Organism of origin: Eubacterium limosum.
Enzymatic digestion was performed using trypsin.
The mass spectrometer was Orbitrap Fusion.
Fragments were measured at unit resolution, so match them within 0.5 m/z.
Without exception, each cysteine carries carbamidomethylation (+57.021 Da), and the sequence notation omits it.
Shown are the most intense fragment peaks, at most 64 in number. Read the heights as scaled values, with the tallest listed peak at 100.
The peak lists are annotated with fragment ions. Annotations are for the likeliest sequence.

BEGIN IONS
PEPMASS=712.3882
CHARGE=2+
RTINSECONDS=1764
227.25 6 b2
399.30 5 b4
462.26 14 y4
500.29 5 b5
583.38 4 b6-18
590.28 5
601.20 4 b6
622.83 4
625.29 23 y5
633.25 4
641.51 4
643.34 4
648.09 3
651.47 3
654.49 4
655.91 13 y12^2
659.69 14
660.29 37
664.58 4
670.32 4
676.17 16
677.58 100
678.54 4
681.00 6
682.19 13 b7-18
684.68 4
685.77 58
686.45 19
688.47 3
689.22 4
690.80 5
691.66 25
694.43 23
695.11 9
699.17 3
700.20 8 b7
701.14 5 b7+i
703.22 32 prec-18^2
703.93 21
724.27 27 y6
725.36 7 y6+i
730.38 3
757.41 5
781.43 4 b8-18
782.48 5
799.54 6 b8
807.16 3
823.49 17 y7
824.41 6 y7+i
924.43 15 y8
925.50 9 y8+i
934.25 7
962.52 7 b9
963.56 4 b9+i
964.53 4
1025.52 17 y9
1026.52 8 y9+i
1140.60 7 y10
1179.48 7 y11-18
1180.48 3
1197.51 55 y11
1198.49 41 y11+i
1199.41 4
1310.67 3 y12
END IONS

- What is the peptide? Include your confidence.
  LLGDTTVVYTVDK [0.99]

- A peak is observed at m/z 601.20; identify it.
  Identity of m/z 601.20: b6 - the first 6 residues (LLGDTT), charge 1+.

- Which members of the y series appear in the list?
  y4, y5, y6, y7, y8, y9, y10, y11 and y12.

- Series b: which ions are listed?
  b2, b4, b5, b6, b7, b8 and b9.

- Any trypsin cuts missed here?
  No, none.